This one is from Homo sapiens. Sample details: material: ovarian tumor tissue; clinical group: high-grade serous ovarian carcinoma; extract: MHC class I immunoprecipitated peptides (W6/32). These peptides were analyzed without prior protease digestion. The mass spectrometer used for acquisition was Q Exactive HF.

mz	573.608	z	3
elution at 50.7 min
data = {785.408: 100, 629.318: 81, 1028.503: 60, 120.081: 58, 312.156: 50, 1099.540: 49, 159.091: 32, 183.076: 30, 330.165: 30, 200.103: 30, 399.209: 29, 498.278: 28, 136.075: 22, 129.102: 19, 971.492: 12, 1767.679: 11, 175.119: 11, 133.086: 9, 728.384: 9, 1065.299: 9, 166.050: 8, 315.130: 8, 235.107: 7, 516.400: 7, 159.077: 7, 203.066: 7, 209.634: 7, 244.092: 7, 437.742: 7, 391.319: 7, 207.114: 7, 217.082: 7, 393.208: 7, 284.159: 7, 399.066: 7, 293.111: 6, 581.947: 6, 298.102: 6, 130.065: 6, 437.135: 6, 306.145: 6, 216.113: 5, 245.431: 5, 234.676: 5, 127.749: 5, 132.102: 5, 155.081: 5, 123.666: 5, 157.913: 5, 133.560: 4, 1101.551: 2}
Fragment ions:
- 175.119: y1 +R
- 399.209: y3 +SH
- 498.278: y4 +V
- 629.318: y5 +M
- 728.384: y6 +V
- 785.408: y7 +G
- 393.208: y7++
- 971.492: y8 +W
- 1028.503: y9 +G
- 1099.540: y10 +A
- 200.103: b2 +AQ
- 315.130: b3 +D
- 183.076: b2-NH3
- 298.102: b3-NH3
- 203.066: int(DS)
- 207.114: int(SF-CO)
- 235.107: int(SF)
- 244.092: int(QD)
- 306.145: int(SFA)
- 120.081: imm F
- 159.091: imm W
Sequences that fit:
1. AQDSFAAGWGVMVSHR (secure)
Modifications: none | Molecular formula: C75H111N23O22S | Explained intensity: 67% | Backbone bonds with an ion: 11 of 15 | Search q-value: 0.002 | Observed mass: 1717.802 Da | Residues whose order the peaks leave open: A1-Q2, S4-A6, S14-H15